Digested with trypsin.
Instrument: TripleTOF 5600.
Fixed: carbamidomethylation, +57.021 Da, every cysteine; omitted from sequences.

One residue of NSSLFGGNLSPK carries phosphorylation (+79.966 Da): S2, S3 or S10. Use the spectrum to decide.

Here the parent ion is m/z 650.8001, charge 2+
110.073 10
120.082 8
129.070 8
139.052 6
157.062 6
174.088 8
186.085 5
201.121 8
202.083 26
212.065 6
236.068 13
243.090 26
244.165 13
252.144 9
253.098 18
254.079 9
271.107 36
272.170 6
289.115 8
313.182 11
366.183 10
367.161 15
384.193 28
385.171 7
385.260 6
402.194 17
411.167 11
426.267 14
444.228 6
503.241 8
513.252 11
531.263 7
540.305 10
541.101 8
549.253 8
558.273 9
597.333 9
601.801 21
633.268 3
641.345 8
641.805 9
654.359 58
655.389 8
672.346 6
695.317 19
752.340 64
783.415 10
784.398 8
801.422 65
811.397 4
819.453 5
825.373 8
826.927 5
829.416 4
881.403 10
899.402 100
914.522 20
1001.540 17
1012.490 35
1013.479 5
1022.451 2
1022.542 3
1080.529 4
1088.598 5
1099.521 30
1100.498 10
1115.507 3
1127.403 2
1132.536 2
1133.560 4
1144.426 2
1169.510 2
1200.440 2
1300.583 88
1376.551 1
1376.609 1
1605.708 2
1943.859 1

There is a fit between y7 at 752.340, y8 at 899.402 and y9 at 1012.490 and S10, and none between y7 at 752.340, y8 at 899.402 and y9 at 1012.490 and S3. S10 accounts for y7 at 752.340, y8 at 899.402 and y9 at 1012.490, which S2 cannot do. The modification lies on S10, hence NSSLFGGNLS(+79.97)PK.

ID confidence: 99%
Peaks accounted for: 120.082 [Imm-F] | 174.088 [a2] | 202.083 [b2] | 244.165 [y2] | 271.107 [b3-H2O] | 289.115 [b3] | 313.182 [y3-H3PO4] | 384.193 [b4-H2O] | 385.171 [b4-NH3] | 402.194 [b4] | 411.167 [y3] | 426.267 [y4-H3PO4] | 531.263 [b5-H2O] | 540.305 [y5-H3PO4] | 597.333 [y6-H3PO4] | 601.801 [precursor-H3PO4^2] | 641.805 [precursor-H2O^2] | 654.359 [y7-H3PO4] | 695.317 [y6] | 752.340 [y7] | 801.422 [y8-H3PO4] | 881.403 [y8-H2O] | 899.402 [y8] | 914.522 [y9-H3PO4] | 1001.540 [y10-H3PO4] | 1012.490 [y9] | 1099.521 [y10] | 1169.510 [y11-NH3]